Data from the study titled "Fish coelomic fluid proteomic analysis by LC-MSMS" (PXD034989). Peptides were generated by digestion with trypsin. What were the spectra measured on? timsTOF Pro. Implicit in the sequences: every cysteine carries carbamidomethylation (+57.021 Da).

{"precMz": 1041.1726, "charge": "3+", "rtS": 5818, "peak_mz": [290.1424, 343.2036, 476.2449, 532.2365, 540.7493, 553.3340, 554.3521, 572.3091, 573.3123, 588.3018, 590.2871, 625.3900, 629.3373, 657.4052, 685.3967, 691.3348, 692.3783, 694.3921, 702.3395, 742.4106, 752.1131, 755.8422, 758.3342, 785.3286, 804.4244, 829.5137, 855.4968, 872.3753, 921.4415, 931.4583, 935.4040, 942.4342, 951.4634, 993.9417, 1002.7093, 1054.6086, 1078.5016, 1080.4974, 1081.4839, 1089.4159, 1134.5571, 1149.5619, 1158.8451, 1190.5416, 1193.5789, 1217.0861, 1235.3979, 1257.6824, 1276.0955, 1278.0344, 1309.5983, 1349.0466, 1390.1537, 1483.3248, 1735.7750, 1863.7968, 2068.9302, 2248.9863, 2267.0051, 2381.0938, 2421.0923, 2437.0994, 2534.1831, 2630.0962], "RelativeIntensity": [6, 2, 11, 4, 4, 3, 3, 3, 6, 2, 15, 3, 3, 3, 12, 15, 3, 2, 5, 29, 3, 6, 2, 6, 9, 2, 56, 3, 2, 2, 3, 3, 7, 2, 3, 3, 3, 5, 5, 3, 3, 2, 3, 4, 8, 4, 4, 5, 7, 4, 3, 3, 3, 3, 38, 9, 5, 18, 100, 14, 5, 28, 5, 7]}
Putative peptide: MVILDIGLPTGFEPENSDLEM[+15.9949]LTNSVDR
Conf.: 99%
PTMs: oxidation on M21; Theoretical neutral mass: 3120.4995 Da; Share of listed intensity explained: 70%; Backbone bonds with an ion: 15 of 27
Explained peaks:
  290.1424 y2
  476.2449 y4
  532.2365 y9-NH3 2+
  540.7493 y9 2+
  572.3091 b5
  590.2871 y5
  685.3967 b6
  691.3348 y6
  742.4106 b7
  804.4244 y7
  855.4968 b8
  951.4634 y8
  1080.4974 y9
  1190.5416 y21 2+
  1193.5789 y10
  1257.6824 b12
  1735.7750 y15
  2068.9302 y18
  2248.9863 y20-H2O
  2267.0051 y20
  2437.0994 y22